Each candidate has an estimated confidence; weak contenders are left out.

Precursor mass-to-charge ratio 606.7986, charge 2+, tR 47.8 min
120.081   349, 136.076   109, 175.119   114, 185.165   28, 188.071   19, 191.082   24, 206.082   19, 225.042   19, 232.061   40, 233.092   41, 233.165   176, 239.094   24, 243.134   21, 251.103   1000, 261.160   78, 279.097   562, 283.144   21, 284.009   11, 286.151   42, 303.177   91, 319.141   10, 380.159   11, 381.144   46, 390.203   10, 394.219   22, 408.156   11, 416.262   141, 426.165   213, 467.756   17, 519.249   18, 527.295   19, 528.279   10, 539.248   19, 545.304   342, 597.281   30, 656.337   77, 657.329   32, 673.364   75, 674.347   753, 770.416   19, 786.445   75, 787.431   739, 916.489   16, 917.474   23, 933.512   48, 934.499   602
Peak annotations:
- 175.12: y1 +R
- 303.18: y2 +Q
- 416.26: y3 +L
- 545.30: y4 +E
- 674.35: y5 +Q[Deamidated]
- 787.43: y6 +L
- 394.22: y6^2+
- 934.50: y7 +F
- 467.76: y7^2+
- 279.10: b2 +DY
- 426.17: b3 +F
- 539.25: b4 +L
- 286.15: y2-NH3
- 527.30: y4-H2O
- 528.28: y4-NH3
- 656.34: y5-H2O
- 916.49: y7-H2O
- 917.47: y7-NH3
- 408.16: b3-H2O
- 251.10: a2
- 233.17: internal FL-CO
- 243.13: internal LQ[Deamidated]
- 261.16: internal FL
- 390.20: internal FLQ[Deamidated]
- 120.08: imm. F
- 136.08: imm. Y
Match: DYFLQ[Deamidated]ELQR [99%]
Mods: deamidation on Q5
Elemental formula: C55H81N13O18
Calculated monoisotopic mass: 1211.5823 Da
Error: +0.3 ppm
Cleavages seen: 7 of 8
From protein: Rho guanine nucleotide exchange factor 25 (ARHGEF25, Q86VW2)
Position in protein: 219-227
Organism: Homo sapiens

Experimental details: Sample organism: Homo sapiens. The proteins had been digested by trypsin. Fragmentation was done with HCD.